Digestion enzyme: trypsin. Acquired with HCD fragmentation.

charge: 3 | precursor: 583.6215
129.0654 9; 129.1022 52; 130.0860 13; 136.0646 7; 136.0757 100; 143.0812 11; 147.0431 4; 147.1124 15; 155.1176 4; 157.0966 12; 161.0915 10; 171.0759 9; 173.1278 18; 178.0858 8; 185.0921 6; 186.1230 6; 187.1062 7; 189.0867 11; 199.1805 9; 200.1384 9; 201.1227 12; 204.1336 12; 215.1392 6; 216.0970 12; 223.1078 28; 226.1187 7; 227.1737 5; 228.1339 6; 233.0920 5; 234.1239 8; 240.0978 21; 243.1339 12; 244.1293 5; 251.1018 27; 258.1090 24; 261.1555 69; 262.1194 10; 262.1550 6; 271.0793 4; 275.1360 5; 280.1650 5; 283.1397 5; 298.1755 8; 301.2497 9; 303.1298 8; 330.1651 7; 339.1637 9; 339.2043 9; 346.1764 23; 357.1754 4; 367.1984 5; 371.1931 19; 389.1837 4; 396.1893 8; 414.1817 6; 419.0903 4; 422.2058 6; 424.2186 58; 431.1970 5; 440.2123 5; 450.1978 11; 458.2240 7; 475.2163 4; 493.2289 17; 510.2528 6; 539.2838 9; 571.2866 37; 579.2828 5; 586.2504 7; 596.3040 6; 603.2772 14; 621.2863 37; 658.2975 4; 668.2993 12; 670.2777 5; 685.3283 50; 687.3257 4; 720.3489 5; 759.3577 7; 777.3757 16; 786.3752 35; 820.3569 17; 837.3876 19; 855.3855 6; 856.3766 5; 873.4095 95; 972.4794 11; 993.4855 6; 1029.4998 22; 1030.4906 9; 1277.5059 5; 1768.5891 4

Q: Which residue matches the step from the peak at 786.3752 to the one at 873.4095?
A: The difference is 87.0343, which corresponds to serine (S), residue mass 87.0320.

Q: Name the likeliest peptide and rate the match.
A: {"YSIEQVGVSTNFYGGK": 0.99}

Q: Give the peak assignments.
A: y1-H2O at 129.1022, y1-NH3 at 130.0860, imm Y at 136.0757, y1 at 147.1124, internal VG at 157.0966, internal ST-CO at 161.0915, internal ST-H2O at 171.0759, internal SI-CO at 173.1278, y2-H2O at 186.1230, y2-NH3 at 187.1062, internal ST at 189.0867, internal QV-CO at 200.1384, internal SI at 201.1227, y2 at 204.1336, internal IE-CO at 215.1392, internal TN at 216.0970, a2 at 223.1078, internal QV at 228.1339, b2-H2O at 233.0920, internal NF-CO at 234.1239, internal EQ-H2O at 240.0978, internal IE at 243.1339, y3-NH3 at 244.1293, b2 at 251.1018, internal EQ at 258.1090, y3 at 261.1555, internal NF at 262.1194, internal STN at 303.1298, internal SIE at 330.1651, internal EQV-H2O at 339.1637, b3-H2O at 346.1764, internal EQV at 357.1754, internal IEQ at 371.1931, y4 at 424.2186, internal STNF at 450.1978, internal SIEQ at 458.2240, b4-H2O at 475.2163, b4 at 493.2289, y5 at 571.2866, b5-H2O at 603.2772, b5 at 621.2863, y6-NH3 at 668.2993, y6 at 685.3283, b6 at 720.3489, b7-H2O at 759.3577, b7 at 777.3757, y7 at 786.3752, y8-NH3 at 856.3766, y8 at 873.4095, y9 at 972.4794, y10 at 1029.4998

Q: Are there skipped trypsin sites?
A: Count: 0.